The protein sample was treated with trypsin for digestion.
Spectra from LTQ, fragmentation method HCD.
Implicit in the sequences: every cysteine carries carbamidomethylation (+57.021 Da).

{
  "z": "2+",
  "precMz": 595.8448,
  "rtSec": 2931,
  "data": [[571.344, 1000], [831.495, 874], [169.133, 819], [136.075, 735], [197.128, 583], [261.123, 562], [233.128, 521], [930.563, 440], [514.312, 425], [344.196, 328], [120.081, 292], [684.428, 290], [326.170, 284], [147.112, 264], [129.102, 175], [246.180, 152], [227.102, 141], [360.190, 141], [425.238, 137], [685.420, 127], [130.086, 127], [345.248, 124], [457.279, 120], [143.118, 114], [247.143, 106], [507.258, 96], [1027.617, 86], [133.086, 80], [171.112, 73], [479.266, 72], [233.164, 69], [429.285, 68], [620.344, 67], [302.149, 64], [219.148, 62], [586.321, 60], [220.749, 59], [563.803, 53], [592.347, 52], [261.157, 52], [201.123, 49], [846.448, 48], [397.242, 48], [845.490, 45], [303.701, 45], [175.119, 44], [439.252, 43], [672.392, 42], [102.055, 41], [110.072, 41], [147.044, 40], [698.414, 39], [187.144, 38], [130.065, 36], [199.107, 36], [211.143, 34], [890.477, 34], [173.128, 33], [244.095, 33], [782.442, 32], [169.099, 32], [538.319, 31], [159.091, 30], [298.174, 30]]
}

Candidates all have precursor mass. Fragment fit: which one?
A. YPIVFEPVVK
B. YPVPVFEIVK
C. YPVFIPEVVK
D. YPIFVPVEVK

It is C, YPVFIPEVVK.

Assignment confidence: secure
Peaks accounted for:
147.112	y1
246.180	y2
345.248	y3
571.344	y5
684.428	y6
831.495	y7
930.563	y8
1027.617	y9
514.312	y9 2+
261.123	b2
360.190	b3
507.258	b4
620.344	b5
129.102	y1-H2O
130.086	y1-NH3
233.128	a2
479.266	a4
592.347	a5
169.133	PV-CO internal
197.128	PV internal
199.107	PE-CO internal
211.143	IP internal
219.148	VF-CO internal
227.102	PE internal
233.164	FI-CO internal
247.143	VF internal
261.157	FI internal
326.170	PEV internal
344.196	PVF internal
425.238	PEVV internal
439.252	IPEV internal
457.279	PVFI internal
102.055	imm E
120.081	imm F
136.075	imm Y